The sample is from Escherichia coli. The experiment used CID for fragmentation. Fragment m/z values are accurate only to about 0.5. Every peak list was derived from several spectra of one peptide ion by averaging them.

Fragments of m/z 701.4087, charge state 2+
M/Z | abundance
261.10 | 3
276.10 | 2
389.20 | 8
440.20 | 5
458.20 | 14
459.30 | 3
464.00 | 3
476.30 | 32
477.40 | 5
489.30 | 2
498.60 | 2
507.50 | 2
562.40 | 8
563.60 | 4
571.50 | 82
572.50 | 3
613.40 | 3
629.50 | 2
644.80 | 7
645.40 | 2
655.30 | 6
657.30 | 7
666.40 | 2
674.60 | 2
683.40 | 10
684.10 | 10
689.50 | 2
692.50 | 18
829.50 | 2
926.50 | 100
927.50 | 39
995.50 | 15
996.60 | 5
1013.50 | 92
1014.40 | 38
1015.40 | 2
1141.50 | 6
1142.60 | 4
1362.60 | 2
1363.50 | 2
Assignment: LFKSPEEIAVLR
Estimated probability: 99%
Formula: C65H108N16O18; Theoretical neutral mass: 1400.8028 Da; Bond coverage: 5 of 11; From protein: Xaa-Pro aminopeptidase (pepP, P15034); Residues: 175-186; Order not fixed by the main ion series: E6-R12
Annotated peaks:
261.10	b2
389.20	b3
440.20	y4-H2O
458.20	b4-H2O or y4
476.30	b4
477.40	b4 13C
562.40	y10-H2O^2
571.50	y10^2 or y5
644.80	y11^2
683.40	y6-NH3
692.50	parent-H2O^2
829.50	y7
926.50	y8
927.50	y8 13C
995.50	y9-H2O
996.60	y9-H2O 13C
1013.50	y9
1014.40	y9 13C
1141.50	y10
1142.60	y10 13C